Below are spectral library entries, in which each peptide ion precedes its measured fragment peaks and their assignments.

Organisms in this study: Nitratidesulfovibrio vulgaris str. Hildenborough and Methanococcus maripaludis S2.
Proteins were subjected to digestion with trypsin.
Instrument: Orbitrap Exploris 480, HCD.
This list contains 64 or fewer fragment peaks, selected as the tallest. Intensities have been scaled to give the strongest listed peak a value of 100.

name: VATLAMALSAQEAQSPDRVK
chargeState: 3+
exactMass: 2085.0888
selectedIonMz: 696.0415
x: [120.0812, 129.1027, 136.0761, 143.1184, 147.1131, 157.1341, 169.1342, 171.1135, 173.1291, 175.1195, 185.1294, 187.1448, 197.1292, 201.1241, 203.0856, 215.1396, 254.1507, 268.1666, 272.1613, 274.1243, 286.1771, 300.1933, 326.1721, 357.2098, 367.2371, 402.2842, 425.2399, 480.2589, 545.7838, 546.2836, 595.2916, 595.8188, 596.3112, 614.3649, 638.8569, 658.3383, 666.3224, 667.3255, 701.3962, 714.8790, 750.3970, 765.3925, 766.3950, 815.9178, 829.4581, 851.4374, 894.4355, 895.4387, 900.4924, 907.9797, 908.4816, 933.4822, 934.4886, 958.5026, 993.5052, 994.0342, 994.5125, 1029.5382, 1090.5566, 1091.5605, 1157.5985, 1190.6299, 1228.6324, 1315.6680]
intensity: [11, 18, 7, 17, 5, 8, 23, 20, 34, 8, 5, 14, 19, 70, 6, 7, 12, 6, 14, 6, 7, 9, 13, 5, 5, 5, 6, 10, 13, 51, 7, 16, 11, 11, 20, 13, 13, 13, 14, 14, 20, 13, 16, 26, 8, 38, 18, 36, 12, 8, 11, 5, 11, 14, 5, 5, 21, 9, 26, 100, 9, 10, 7, 14]
assignment: [null, "y1-H2O", null, "a2", "y1", null, null, "b2", null, null, null, null, null, null, null, null, "b3-H2O", "internal ATL-H2O", "b3", "internal AMA", "internal ATL", null, null, null, "b4-H2O", "y3", null, null, null, null, null, null, null, "y5", null, "y12++", null, null, "y6", "y13++", "y14++", null, null, "y15++", "y7", "y16++", null, null, "y8", "y17++", "y17++ isotope", null, null, "y18++", null, null, null, "y9", null, null, "y10", null, "y11", "y12"]
Estimated confidence: almost certain

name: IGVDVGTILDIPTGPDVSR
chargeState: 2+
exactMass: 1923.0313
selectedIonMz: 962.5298
x: [110.0717, 126.8536, 129.1025, 136.0759, 171.1134, 219.0805, 247.0753, 261.0916, 270.1830, 272.1255, 343.1958, 361.2197, 371.1900, 378.1174, 385.2080, 439.2561, 456.2830, 468.2455, 479.1624, 484.2741, 507.1584, 511.2518, 525.2661, 541.2932, 573.3010, 581.3309, 599.3450, 624.3380, 630.3217, 638.3519, 642.3484, 656.3628, 731.3705, 737.4222, 755.4305, 761.4282, 794.4561, 828.4233, 870.4639, 941.5084, 953.5318, 965.5200, 983.5444, 1008.0573, 1056.5342, 1068.5702, 1077.5905, 1078.6086, 1093.1122, 1132.6451, 1133.1256, 1141.6388, 1142.1550, 1169.6178, 1191.1736, 1241.6958, 1255.6937, 1282.7004, 1321.2181, 1383.7509, 1422.7722, 1440.7747, 1539.8494, 1654.8502]
intensity: [3, 4, 7, 3, 4, 6, 8, 7, 3, 4, 2, 3, 6, 6, 17, 2, 6, 3, 2, 4, 11, 2, 2, 2, 3, 2, 3, 9, 5, 2, 5, 2, 2, 7, 6, 10, 3, 67, 2, 22, 3, 3, 7, 2, 24, 3, 8, 2, 4, 8, 5, 100, 3, 35, 13, 3, 14, 13, 7, 9, 2, 26, 3, 2]
assignment: [null, null, null, null, "b2", null, null, null, "b3", "internal GVD", null, "y3", null, null, "b4", "internal LDIP", "a5", null, null, "b5", null, null, null, "b6", "y5", null, null, "b7-H2O", "y6", null, "b7", null, "y7", "b8-H2O", "b8", null, null, "y8", null, "y9", null, null, "b10", null, "y10", null, null, "b11-H2O", null, null, null, null, null, "y11", null, null, null, "y12", null, "y13", "y14-H2O", "y14", "y15", null]
Estimated confidence: almost certain

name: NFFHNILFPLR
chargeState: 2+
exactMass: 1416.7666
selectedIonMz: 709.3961
x: [101.0716, 102.0553, 110.0718, 120.0813, 127.0869, 129.1027, 136.0764, 147.1133, 159.0931, 175.0907, 175.1196, 185.1290, 200.1403, 201.1241, 204.1354, 215.1400, 228.1353, 229.1192, 233.1661, 234.1245, 243.1335, 244.1662, 262.1197, 285.1353, 317.2194, 342.2040, 353.1823, 368.2319, 371.1934, 375.2032, 385.2578, 409.1886, 432.2514, 450.2849, 505.3030, 532.3281, 533.2950, 546.2420, 548.3225, 578.8394, 580.3317, 586.2852, 588.8409, 632.3683, 645.4120, 657.8619, 660.2748, 692.3799, 700.8911, 703.4021, 758.4984, 765.4291, 773.3736, 816.4865, 872.5400, 878.5128, 886.4705, 930.5298, 949.5518, 1009.5992, 1048.6205, 1077.6000, 1156.6656, 1190.6815]
intensity: [13, 9, 40, 37, 9, 22, 14, 9, 14, 9, 22, 9, 8, 46, 16, 15, 8, 100, 13, 37, 9, 12, 31, 11, 14, 32, 17, 8, 16, 14, 26, 15, 11, 8, 33, 26, 33, 11, 11, 12, 9, 7, 7, 27, 36, 10, 12, 7, 24, 66, 25, 22, 10, 27, 63, 26, 11, 56, 44, 47, 25, 46, 21, 28]
assignment: [null, null, "immonium H", "immonium F", null, null, null, null, null, null, "y1", null, null, null, null, null, null, null, null, "a2", null, null, "b2", null, null, null, null, "y3-NH3", null, null, "y3", "b3", null, null, "y8++", "y4", null, null, null, "y9++", null, null, null, null, "y5", null, null, null, null, null, "y6", null, "b6", null, "y7", null, "b7", null, null, "y8", null, null, "y9", null]
Estimated confidence: almost certain